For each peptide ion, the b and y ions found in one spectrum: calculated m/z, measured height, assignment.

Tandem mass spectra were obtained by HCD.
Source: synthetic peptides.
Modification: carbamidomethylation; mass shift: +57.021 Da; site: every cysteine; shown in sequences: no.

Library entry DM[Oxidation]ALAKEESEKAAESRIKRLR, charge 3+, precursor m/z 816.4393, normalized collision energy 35
-----
mz 175.119 abund 39 y1
mz 263.070 abund 70 b2
mz 288.203 abund 4 y2
mz 334.107 abund 100 b3
mz 447.191 abund 10 b4
mz 464.812 abund 30 y7++
mz 529.333 abund 5 y8++
mz 600.370 abund 10 y10++
mz 664.418 abund 13 y11++
mz 728.939 abund 9 y12++
mz 772.455 abund 30 y13++
mz 836.976 abund 35 y14++
mz 901.498 abund 73 y15++
mz 965.545 abund 83 y16++
mz 1001.064 abund 78 y17++
mz 1057.606 abund 19 y18++
mz 1093.124 abund 10 y19++
-----

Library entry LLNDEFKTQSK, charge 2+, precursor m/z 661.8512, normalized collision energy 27
-----
mz 147.113 abund 6 y1
mz 227.175 abund 33 b2
mz 234.145 abund 16 y2
mz 341.218 abund 7 b3
mz 362.203 abund 6 y3
mz 434.232 abund 1 y7++
mz 456.245 abund 7 b4
mz 463.251 abund 21 y4
mz 491.746 abund 4 y8++
mz 548.767 abund 100 y9++
mz 585.288 abund 6 b5
mz 591.346 abund 13 y5
mz 605.309 abund 58 y10++
mz 732.356 abund 4 b6
mz 738.414 abund 23 y6
mz 860.451 abund 2 b7
mz 867.457 abund 17 y7
mz 961.499 abund 4 b8
mz 982.484 abund 25 y8
mz 1089.557 abund 8 b9
mz 1096.527 abund 65 y9
mz 1176.589 abund 3 b10
mz 1209.611 abund 4 y10
-----

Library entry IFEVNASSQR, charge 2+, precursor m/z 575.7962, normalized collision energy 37
-----
mz 175.119 abund 16 y1
mz 261.160 abund 56 b2
mz 303.178 abund 4 y2
mz 331.664 abund 1 y6++
mz 390.202 abund 29 b3
mz 390.210 abund 29 y3
mz 477.242 abund 30 y4
mz 489.271 abund 1 b4
mz 519.254 abund 1 y9++
mz 548.279 abund 29 y5
mz 603.314 abund 1 b5
mz 662.322 abund 88 y6
mz 761.383 abund 71 b7
mz 761.390 abund 71 y7
mz 848.415 abund 1 b8
mz 890.433 abund 100 y8
mz 1037.501 abund 30 y9
-----

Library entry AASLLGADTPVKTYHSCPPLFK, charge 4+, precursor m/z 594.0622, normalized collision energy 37
-----
mz 143.081 abund 63 b2
mz 147.113 abund 73 y1
mz 230.114 abund 46 b3
mz 294.181 abund 47 y2
mz 343.198 abund 13 b4
mz 504.318 abund 21 y4
mz 509.272 abund 9 b15+++
mz 525.278 abund 17 y13+++
mz 574.781 abund 9 y9++
mz 601.371 abund 100 y5
mz 625.305 abund 12 y10++
mz 639.989 abund 9 y17+++
mz 689.353 abund 27 y11++
mz 738.887 abund 10 y12++
mz 761.401 abund 20 y6
mz 787.413 abund 51 y13++
mz 837.937 abund 18 y14++
mz 848.433 abund 39 y7
mz 895.451 abund 13 y15++
mz 959.480 abund 29 y17++
mz 985.492 abund 34 y8
mz 1016.022 abund 10 y18++
mz 1148.556 abund 20 y9
mz 1249.603 abund 19 y10
mz 1377.698 abund 13 y11
-----

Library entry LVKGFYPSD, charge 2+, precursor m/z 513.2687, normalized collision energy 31
-----
mz 134.045 abund 15 y1
mz 213.160 abund 14 b2
mz 221.077 abund 17 y2
mz 318.130 abund 100 y3
mz 341.255 abund 2 b3
mz 354.708 abund 3 b6++
mz 398.276 abund 4 b4
mz 403.234 abund 4 b7++
mz 481.193 abund 13 y4
mz 545.345 abund 12 b5
mz 708.408 abund 80 b6
mz 813.378 abund 47 y7
mz 892.493 abund 3 b8
mz 912.446 abund 11 y8
-----

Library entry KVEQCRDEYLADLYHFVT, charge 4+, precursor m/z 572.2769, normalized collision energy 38
-----
mz 110.071 abund 100 imm(H)
mz 120.066 abund 53 y1
mz 228.171 abund 4 b2
mz 357.213 abund 3 b3
mz 458.719 abund 10 b7++
mz 503.261 abund 7 y4
mz 523.240 abund 39 b8++
mz 604.772 abund 41 b9++
mz 661.314 abund 20 b10++
mz 666.325 abund 5 y5
mz 696.832 abund 8 b11++
mz 754.346 abund 70 b12++
mz 779.409 abund 2 y6
mz 810.888 abund 27 b13++
mz 892.420 abund 9 b14++
mz 894.436 abund 4 y7
mz 916.431 abund 2 b7
mz 965.444 abund 2 y15++
mz 1045.473 abund 4 b8
mz 1208.536 abund 3 b9
-----

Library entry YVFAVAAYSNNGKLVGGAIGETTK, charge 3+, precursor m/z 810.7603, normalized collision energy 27
-----
mz 147.113 abund 9 y1
mz 263.139 abund 40 b2
mz 349.208 abund 4 y3
mz 410.207 abund 18 b3
mz 481.245 abund 31 b4
mz 535.272 abund 8 y5
mz 580.313 abund 11 b5
mz 651.350 abund 6 b6
mz 729.899 abund 6 y15++
mz 773.415 abund 15 y16++
mz 776.415 abund 6 y8
mz 833.436 abund 30 y9
mz 854.947 abund 41 y17++
mz 890.465 abund 44 y18++
mz 925.984 abund 100 y19++
mz 932.505 abund 11 y10
mz 975.518 abund 51 y20++
mz 1011.037 abund 34 y21++
mz 1045.589 abund 8 y11
mz 1084.571 abund 65 y22++
-----

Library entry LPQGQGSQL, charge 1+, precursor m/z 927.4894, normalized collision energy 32
-----
mz 211.144 abund 18 b2
mz 260.160 abund 13 y2
mz 339.203 abund 15 b3
mz 347.193 abund 5 y3
mz 396.224 abund 17 b4
mz 404.214 abund 7 y4
mz 524.283 abund 40 b5
mz 532.273 abund 12 y5
mz 581.304 abund 16 b6
mz 589.294 abund 25 y6
mz 668.336 abund 15 b7
mz 717.353 abund 10 y7
mz 796.395 abund 35 b8
mz 814.405 abund 100 y8
-----

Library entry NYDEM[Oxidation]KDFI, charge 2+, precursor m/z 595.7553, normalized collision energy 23
-----
mz 132.102 abund 24 y1
mz 278.114 abund 33 b2
mz 279.170 abund 17 y2
mz 393.140 abund 9 b3
mz 456.674 abund 15 b7++
mz 522.292 abund 7 y4
mz 530.208 abund 15 b8++
mz 538.734 abund 21 y8++
mz 669.218 abund 7 b5
mz 669.328 abund 8 y5
mz 798.370 abund 18 y6
mz 912.340 abund 31 b7
mz 913.397 abund 100 y7
mz 1059.409 abund 40 b8
-----

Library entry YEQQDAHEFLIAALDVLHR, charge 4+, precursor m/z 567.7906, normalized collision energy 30
-----
mz 175.119 abund 21 y1
mz 293.113 abund 17 b2
mz 312.178 abund 29 y2
mz 320.182 abund 22 y5++
mz 376.724 abund 20 y6++
mz 412.243 abund 32 y7++
mz 425.262 abund 41 y3
mz 447.761 abund 39 y8++
mz 504.303 abund 18 y9++
mz 524.330 abund 35 y4
mz 535.635 abund 14 y14+++
mz 616.664 abund 25 y16+++
mz 631.278 abund 16 b10++
mz 639.357 abund 100 y5
mz 752.441 abund 52 y6
mz 823.478 abund 57 y7
mz 894.516 abund 75 y8
mz 1007.600 abund 20 y9
mz 1261.548 abund 16 b10
-----

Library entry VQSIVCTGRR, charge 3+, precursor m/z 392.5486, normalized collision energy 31
-----
mz 175.119 abund 25 y1
mz 228.134 abund 7 b2
mz 325.164 abund 3 y5++
mz 374.698 abund 26 y6++
mz 431.240 abund 9 y7++
mz 474.756 abund 100 y8++
mz 538.785 abund 34 y9++
mz 649.320 abund 8 y5
mz 748.388 abund 4 y6
-----

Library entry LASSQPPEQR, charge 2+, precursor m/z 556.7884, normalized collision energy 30
-----
mz 175.119 abund 18 y1
mz 185.128 abund 13 b2
mz 272.160 abund 6 b3
mz 303.178 abund 5 y2
mz 313.666 abund 10 y5++
mz 359.193 abund 2 b4
mz 487.251 abund 6 b5
mz 626.326 abund 100 y5
mz 754.384 abund 8 y6
mz 841.416 abund 7 y7
mz 928.448 abund 20 y8
mz 938.458 abund 14 b9
mz 999.485 abund 4 y9
-----

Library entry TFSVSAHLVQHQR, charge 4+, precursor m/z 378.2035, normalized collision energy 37
-----
mz 175.119 abund 36 y1
mz 220.622 abund 4 y3++
mz 249.123 abund 5 b2
mz 303.178 abund 23 y2
mz 306.507 abund 3 y7+++
mz 334.185 abund 2 y5++
mz 359.197 abund 2 y9+++
mz 390.727 abund 4 y6++
mz 440.236 abund 33 y3
mz 459.257 abund 29 y7++
mz 494.775 abund 5 y8++
mz 538.291 abund 8 y9++
mz 568.295 abund 50 y4
mz 667.363 abund 100 y5
mz 780.448 abund 86 y6
mz 917.506 abund 13 y7
mz 988.544 abund 3 y8
mz 1075.576 abund 5 y9
-----

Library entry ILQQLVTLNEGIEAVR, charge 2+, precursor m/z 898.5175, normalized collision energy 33
-----
mz 175.119 abund 12 y1
mz 227.175 abund 14 b2
mz 274.187 abund 4 y2
mz 345.224 abund 12 y3
mz 355.234 abund 23 b3
mz 474.267 abund 10 y4
mz 483.293 abund 26 b4
mz 587.351 abund 3 y5
mz 596.377 abund 14 b5
mz 644.373 abund 21 y6
mz 695.445 abund 4 b6
mz 773.415 abund 11 y7
mz 785.433 abund 1 y14++
mz 796.493 abund 2 b7
mz 887.458 abund 47 y8
mz 1000.542 abund 30 y9
mz 1101.590 abund 100 y10
mz 1152.662 abund 1 b10
mz 1200.658 abund 82 y11
mz 1313.742 abund 35 y12
mz 1441.801 abund 21 y13
mz 1569.859 abund 4 y14
-----